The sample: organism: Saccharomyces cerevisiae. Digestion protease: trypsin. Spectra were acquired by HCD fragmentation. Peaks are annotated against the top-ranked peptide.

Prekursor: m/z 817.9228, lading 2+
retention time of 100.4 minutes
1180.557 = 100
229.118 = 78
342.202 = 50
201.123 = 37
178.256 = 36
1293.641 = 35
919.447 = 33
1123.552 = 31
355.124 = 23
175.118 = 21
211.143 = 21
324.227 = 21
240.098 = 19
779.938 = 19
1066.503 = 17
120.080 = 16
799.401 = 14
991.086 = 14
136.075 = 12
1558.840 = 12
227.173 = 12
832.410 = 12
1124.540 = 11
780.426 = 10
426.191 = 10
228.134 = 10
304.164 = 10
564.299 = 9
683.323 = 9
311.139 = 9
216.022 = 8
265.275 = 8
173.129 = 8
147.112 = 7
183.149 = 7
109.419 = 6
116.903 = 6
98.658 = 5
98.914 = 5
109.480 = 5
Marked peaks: 1180.56 -> y11; 229.12 -> b2; 342.20 -> b3; 201.12 -> a2; 1293.64 -> y12; 919.45 -> y8; 1123.55 -> y10; 175.12 -> y1; 1066.50 -> y9; 120.08 -> imm F; 227.17 -> LL internal; 832.41 -> y7; 228.13 -> LGG internal; 304.16 -> y2
Potential peptides:
* DLLLGGFSNEATLER [0.99]
Cleavages seen: 9 of 14
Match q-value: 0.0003
Order not fixed by the main ion series: D1-L2, N9-L13